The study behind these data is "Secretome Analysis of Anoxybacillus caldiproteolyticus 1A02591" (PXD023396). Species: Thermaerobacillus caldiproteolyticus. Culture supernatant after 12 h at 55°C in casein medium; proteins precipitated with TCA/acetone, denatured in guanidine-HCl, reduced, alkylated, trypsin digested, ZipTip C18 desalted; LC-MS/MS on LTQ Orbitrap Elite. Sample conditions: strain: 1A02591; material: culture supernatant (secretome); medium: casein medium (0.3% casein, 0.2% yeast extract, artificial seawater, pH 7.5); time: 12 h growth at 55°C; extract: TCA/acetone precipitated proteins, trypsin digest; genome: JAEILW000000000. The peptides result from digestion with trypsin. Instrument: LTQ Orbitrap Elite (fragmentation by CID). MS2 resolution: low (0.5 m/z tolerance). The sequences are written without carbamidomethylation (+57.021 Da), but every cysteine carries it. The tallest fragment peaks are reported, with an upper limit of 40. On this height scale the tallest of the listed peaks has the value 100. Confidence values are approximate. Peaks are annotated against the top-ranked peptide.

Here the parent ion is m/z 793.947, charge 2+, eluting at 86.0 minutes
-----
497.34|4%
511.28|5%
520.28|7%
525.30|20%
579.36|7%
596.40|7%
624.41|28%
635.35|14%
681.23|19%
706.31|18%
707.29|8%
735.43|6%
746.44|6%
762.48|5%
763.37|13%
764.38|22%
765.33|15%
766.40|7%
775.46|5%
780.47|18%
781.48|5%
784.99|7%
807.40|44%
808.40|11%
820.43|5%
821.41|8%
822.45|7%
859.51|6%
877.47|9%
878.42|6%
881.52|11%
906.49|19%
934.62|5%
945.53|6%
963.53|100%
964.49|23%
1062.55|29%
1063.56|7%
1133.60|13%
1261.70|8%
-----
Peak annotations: 520.28: y4, 635.35: y5 +D, 706.31: y6 +A, 807.40: y7 +T, 906.49: y8 +V, 963.53: y9 +G, 1062.55: y10 +V, 1133.60: y11 +A, 1261.70: y13 +GA, 525.30: b6, 624.41: b7 +V, 780.47: b9 +GV, 881.52: b10 +T, 945.53: y9-H2O, 762.48: b9-H2O, 934.62: b11-H2O, 497.34: a6, 596.40: a7, 681.23: y14(2+) or b8, 784.99: p-H2O(2+), 707.29: y6 13C, 781.48: b9 13C, 808.40: y7 13C, 964.49: y9 13C, 1063.56: y10 13C
Interpretation: LLVGAAVGVTADTMIR
Conf.: high
Formula: C69H123N19O21S; Intensity explained: 78%; Bonds covered: 9 of 15; Protein: Inosine-5'-monophosphate dehydrogenase (guaB, A0A7V9ZA86); Neutral mass: 1585.879 Da; Stretches of unproven order: L1-V3, G4-A5, T13-R16